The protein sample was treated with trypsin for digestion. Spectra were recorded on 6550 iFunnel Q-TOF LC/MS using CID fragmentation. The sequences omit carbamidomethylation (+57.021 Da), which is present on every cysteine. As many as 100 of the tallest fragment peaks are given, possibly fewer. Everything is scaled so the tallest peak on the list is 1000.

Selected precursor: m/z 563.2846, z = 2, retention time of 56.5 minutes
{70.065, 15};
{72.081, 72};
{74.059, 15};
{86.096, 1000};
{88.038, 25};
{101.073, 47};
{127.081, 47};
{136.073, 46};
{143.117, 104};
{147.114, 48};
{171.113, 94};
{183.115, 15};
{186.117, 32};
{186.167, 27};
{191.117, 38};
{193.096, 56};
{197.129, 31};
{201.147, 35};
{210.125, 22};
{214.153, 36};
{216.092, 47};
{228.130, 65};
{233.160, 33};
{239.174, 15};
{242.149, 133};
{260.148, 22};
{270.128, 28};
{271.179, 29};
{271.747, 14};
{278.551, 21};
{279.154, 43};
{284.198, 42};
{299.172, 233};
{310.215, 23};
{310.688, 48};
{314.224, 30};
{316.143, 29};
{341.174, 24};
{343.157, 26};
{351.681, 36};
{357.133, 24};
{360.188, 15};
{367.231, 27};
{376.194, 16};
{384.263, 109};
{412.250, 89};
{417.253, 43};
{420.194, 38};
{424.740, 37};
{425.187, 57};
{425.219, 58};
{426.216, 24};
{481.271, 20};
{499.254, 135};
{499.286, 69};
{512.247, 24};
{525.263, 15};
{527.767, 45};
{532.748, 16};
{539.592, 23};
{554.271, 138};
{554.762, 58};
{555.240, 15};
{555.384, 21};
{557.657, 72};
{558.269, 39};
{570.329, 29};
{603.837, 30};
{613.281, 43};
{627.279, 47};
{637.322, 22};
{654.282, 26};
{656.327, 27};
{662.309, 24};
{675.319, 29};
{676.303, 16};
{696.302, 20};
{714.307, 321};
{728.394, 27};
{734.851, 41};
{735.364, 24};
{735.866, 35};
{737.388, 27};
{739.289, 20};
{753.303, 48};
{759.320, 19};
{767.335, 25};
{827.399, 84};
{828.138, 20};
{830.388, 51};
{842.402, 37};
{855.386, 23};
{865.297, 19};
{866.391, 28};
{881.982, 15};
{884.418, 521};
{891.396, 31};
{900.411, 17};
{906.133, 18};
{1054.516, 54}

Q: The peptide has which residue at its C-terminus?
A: Residue: lysine (K).

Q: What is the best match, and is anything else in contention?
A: AGIGLSDSFMK
Posterior probability: 99%

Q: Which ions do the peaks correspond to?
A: y1+ = 147.114, y3+ = 425.219, y4+ = 512.247, y5+ = 627.279, y6+ = 714.307, y7+ = 827.399, y8+ = 884.418, y9++ = 499.254, y10+ = 1054.516, y10++ = 527.767, b3+ = 242.149, b4+ = 299.172, b5+ = 412.250, b6+ = 499.286, y6-H2O+ = 696.302, y8-H2O+ = 866.391, b6-H2O+ = 481.271, b9-H2O+ = 830.388, a2+ = 101.073, a3+ = 214.153, p-H2O++ = 554.271, p-NH3++ = 554.762, internal GI-CO = 143.117, internal GI = 171.113, internal IGL = 284.198, imm(L/I) = 86.096, imm(D) = 88.038

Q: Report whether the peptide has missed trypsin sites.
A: No, none.

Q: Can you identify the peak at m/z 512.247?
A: m/z 512.247: y4+, the last 4 residues (SFMK), charge 1+.

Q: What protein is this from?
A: Glyceraldehyde-3-phosphate dehydrogenase (L484_023933, W9R0D7, Morus notabilis), residues 400 to 410.

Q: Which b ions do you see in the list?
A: b3, b4, b5 and b6.